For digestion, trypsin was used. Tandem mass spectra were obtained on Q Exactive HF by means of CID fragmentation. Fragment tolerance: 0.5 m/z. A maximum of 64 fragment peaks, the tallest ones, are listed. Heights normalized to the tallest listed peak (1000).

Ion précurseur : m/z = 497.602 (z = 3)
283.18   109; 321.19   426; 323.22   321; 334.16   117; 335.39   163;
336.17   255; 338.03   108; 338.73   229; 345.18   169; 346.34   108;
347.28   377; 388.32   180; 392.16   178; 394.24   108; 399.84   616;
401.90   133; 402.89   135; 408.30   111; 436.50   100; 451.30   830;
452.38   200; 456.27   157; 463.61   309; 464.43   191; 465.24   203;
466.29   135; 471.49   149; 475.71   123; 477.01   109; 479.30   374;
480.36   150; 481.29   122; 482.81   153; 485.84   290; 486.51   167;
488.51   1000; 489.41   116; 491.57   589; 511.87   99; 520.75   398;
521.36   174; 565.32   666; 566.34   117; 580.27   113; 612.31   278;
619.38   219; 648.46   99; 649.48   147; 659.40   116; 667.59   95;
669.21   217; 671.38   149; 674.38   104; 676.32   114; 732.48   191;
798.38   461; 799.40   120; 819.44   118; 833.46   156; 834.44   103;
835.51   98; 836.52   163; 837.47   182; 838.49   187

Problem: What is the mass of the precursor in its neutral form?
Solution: The expression (m/z − 1.00728) × 3 evaluates to 1489.784 Da.

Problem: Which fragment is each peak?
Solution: 451.30 y1 +K[+304.2071]; 565.32 y2 +N; 347.28 y3²⁺ +Q; 465.24 b1 +[+304.2071]-C[+57.0215]; 612.31 b2 +F; 798.38 b4 +GE; 399.84 b4²⁺; 463.61 b5²⁺ +Q; 520.75 b6²⁺ +N; 491.57 parent-H2O³⁺; 452.38 y1 13C; 566.34 y2 13C; 799.40 b4 13C

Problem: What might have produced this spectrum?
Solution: [+304.2071]-C[+57.0215]FGEQNK[+304.2071]
Probability correct: 99%
Alternative assignments: none close